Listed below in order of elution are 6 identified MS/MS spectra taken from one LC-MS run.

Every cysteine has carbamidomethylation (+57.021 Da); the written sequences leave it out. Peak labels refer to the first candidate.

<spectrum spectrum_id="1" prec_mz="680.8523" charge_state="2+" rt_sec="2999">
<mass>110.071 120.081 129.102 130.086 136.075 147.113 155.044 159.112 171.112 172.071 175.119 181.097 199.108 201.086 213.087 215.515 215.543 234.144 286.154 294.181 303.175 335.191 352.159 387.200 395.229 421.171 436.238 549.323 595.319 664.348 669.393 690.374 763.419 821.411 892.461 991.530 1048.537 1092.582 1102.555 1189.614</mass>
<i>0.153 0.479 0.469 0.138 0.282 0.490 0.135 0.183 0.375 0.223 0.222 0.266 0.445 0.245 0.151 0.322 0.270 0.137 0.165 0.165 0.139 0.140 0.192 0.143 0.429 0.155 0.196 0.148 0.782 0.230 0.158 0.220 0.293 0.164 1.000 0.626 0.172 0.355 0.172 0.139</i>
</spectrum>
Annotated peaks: y8 (892.461); y11++ (595.319); y9 (991.530); y1 (147.113); y1-H2O (129.102); int. PT (199.108); int. PT-CO (171.112); y10 (1092.582); y7 (763.419); int. PT-H2O (181.097); y6 (664.348); b2 (172.071); y4 (436.238); b4-H2O (352.159); y5 (549.323); y3 (335.191); y11 (1189.614); y1-NH3 (130.086); y2 (234.144); b2-NH3 (155.044)
Ranking:
1. GNPTVEVDLTTSK: 99%

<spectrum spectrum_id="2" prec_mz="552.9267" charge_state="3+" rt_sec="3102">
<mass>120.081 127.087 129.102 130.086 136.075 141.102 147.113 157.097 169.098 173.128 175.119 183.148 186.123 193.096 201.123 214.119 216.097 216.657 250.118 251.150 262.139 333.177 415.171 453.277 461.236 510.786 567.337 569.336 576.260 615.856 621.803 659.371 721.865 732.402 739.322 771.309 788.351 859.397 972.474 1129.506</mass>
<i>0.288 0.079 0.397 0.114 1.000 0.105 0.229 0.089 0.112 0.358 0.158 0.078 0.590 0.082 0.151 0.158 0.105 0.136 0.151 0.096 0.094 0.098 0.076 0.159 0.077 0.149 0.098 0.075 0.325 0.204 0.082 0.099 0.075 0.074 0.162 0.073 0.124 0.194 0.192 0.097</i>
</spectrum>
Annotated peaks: immonium Y (136.075); y1-H2O (129.102); y5 (576.260); y1 (147.113); y6 (739.322); a2 (250.118); y1-NH3 (130.086); y3 (333.177); y9 (1129.506); y2 (262.139); y4 (461.236); int. HYN (415.171)
Ranking:
1. NYLHYNLYDQADK: 99%

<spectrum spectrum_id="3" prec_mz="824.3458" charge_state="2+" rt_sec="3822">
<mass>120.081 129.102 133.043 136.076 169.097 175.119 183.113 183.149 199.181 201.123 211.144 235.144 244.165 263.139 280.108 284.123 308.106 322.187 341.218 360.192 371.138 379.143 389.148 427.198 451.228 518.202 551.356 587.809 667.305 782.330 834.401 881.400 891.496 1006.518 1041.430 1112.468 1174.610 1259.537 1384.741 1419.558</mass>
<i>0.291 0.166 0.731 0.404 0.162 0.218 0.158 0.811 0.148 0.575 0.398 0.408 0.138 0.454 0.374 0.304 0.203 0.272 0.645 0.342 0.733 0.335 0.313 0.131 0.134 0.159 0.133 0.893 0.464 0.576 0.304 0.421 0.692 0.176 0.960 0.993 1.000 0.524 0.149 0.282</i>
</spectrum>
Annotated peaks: y9 (1112.468); y8 (1041.430); b3-H2O (371.138); immonium C(cam) (133.043); y6 (782.330); a2 (201.123); y10 (1259.537); y5 (667.305); y7 (881.400); int. CFA (379.143); b3 (389.148); immonium F (120.081); y11 (1419.558); y2 (322.187); y1 (175.119); int. CF (308.106); b4-H2O (518.202); y3 (451.228)
Ranking:
1. EVCFACVDSEEFR: 99%
Probably mixed in: VYPLPADPNEPLPPK (2+), giving y2 (244.165); b2 (263.139); y3 (341.218); b3 (360.192); y5 (551.356); y8 (891.496); y9 (1006.518); y11 (1174.610); y13 (1384.741)

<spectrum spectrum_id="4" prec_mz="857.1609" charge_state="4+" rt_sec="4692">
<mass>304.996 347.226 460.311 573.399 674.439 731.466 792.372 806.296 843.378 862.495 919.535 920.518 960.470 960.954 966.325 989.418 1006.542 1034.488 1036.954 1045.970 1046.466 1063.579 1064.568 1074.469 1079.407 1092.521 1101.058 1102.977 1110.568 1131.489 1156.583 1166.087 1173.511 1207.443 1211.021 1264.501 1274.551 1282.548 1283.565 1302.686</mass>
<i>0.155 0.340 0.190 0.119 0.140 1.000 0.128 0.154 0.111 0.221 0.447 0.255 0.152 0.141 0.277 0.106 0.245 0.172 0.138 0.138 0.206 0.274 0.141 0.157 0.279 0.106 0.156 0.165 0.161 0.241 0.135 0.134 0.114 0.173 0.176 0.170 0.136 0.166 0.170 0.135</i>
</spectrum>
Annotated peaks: y7 (731.466); y9 (919.535); y3 (347.226); b9 (1079.407); b8 (966.325); y11 (1063.579); y10 (1006.542); b21++ (1131.489); y8 (862.495); b18++ iso1 (1046.466); y4 (460.311); b10 (1207.443); b11 (1264.501); b25++ (1282.548); b20++ (1102.977); b19++ (1074.469); y23-H2O++ (1101.058); b7 (806.296); y6 (674.439); b18++ (1045.970); b18-H2O++ (1036.954); y5 (573.399); b22-NH3++ (1173.511); b17++ (989.418)
Ranking:
1. KESEGCDCLQGFQLTHSLGGGTGSGMGTLLISK: 99%

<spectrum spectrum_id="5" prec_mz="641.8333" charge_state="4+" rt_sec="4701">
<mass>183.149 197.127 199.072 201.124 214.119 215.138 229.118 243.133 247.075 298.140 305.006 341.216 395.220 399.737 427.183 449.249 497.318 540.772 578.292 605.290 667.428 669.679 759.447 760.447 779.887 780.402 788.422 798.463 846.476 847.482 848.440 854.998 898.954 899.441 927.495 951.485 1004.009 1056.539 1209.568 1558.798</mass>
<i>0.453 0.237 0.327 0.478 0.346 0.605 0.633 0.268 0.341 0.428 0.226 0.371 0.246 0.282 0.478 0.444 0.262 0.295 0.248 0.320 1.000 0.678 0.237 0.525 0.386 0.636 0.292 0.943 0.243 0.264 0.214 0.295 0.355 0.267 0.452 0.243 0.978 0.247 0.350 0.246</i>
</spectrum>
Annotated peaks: y6 (667.428); y17++ (1004.009); y7 (798.463); y17+++ (669.679); int. VE (229.118); int. LT (215.138); int. VE-CO (201.124); b4-H2O (427.183); y8 (927.495); int. PLTH (449.249); b3-H2O (298.140); y13++ (779.887); y3 (341.216); y15++ (898.954); b2-H2O (199.072); y7++ (399.737); int. EL (243.133); y4 (497.318); y9 (1056.539); y13 (1558.798); int. LT-H2O (197.127); y14++ (848.440)
Ranking:
1. ESVELPLTHPELYEEMGIRPPK: 90%

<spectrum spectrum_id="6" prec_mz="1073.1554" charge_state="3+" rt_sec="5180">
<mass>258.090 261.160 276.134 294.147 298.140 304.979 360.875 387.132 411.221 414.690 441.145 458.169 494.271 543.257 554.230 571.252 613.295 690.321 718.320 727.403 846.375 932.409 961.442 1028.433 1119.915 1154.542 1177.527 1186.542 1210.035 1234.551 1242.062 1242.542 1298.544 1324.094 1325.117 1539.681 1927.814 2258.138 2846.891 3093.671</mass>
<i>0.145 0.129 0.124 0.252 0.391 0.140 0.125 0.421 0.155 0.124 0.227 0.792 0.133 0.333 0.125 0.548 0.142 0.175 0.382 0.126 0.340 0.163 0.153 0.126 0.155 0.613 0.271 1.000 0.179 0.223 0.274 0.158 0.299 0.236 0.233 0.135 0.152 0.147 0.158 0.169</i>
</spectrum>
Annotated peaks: y21++ (1186.542); b4 (458.169); b5 (571.252); b3 (387.132); int. PEA (298.140); b6 (718.320); b7 (846.375); a5 (543.257); y22-NH3++ (1242.062); b10 (1177.527); y23++ (1324.094); a6 (690.321); int. PEAL (411.221); y17 (1927.814); b2 (258.090); int. LF (261.160); int. FQ (276.134)
Ranking:
1. CPEALFQPSFLGMESAGIHETCYNSIMK: 90%

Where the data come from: Protease: trypsin. The instrument was Q Exactive HF-X, and the fragmentation method was HCD.